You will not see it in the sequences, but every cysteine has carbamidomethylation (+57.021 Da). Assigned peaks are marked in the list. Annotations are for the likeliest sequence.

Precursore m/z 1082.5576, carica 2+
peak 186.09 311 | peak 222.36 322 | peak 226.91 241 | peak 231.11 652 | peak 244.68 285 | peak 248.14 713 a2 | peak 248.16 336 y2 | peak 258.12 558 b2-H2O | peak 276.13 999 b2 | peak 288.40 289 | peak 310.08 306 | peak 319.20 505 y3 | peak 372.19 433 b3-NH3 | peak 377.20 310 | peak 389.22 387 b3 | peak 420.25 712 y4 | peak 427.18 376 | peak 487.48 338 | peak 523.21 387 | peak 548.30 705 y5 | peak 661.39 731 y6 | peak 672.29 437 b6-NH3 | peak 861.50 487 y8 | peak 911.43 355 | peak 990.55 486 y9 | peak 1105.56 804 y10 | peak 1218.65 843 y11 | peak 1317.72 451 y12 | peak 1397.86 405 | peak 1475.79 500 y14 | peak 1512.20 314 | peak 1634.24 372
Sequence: QFIENGGTVLDESLIQTATK
Probability: 0.99
PTMs: none
Formula: C94H154N24O34
Monoisotopic mass: 2163.1059 Da
Precursor error: -2.4 ppm
Explained intensity: 66%
Bond coverage: 13 of 19
Neutral mass: 2163.101 Da
Order not fixed by the main ion series: Q1-F2, E4-G6, G7-T8, S13-L14, T19-K20

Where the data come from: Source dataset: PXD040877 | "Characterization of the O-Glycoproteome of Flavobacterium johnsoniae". Organism: Flavobacterium johnsoniae UW101. Experimental condition: strain: UW101; extract: SDS-PAGE gel bands, trypsin digest. Proteolysis: trypsin. Source instrument: Orbitrap Fusion Lumos.